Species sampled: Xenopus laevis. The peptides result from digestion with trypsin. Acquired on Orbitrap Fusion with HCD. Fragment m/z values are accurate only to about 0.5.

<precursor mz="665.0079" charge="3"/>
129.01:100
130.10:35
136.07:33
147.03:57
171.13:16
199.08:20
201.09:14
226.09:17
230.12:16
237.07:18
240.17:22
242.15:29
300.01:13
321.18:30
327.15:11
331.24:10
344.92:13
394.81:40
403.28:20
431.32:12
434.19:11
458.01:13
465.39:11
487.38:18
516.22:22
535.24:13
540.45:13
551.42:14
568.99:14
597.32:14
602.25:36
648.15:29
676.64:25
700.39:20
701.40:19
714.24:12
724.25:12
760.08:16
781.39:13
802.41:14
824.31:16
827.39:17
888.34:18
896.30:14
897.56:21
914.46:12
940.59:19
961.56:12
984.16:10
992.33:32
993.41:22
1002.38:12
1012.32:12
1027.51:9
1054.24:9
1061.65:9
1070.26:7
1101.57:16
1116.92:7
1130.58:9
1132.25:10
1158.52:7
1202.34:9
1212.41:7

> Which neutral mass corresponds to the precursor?
(m/z − 1.00728) × 3 = 1992.002 Da.

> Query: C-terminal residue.
Lysine, written K.

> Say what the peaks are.
147.03 y1 +K | 403.28 y3 +KQ | 516.22 y4 +L | 700.39 y6 +AI | 940.59 y18 2+ | 201.09 b2 +[Acetyl]-AS | 344.92 b4 +GS | 992.33 b10 | 129.01 y1-H2O | 327.15 b4-H2O | 230.12 a3 | 993.41 b10 iso1

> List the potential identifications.
[Acetyl]-ASGSDSKSDDLSTAILKQK (confidence 99%)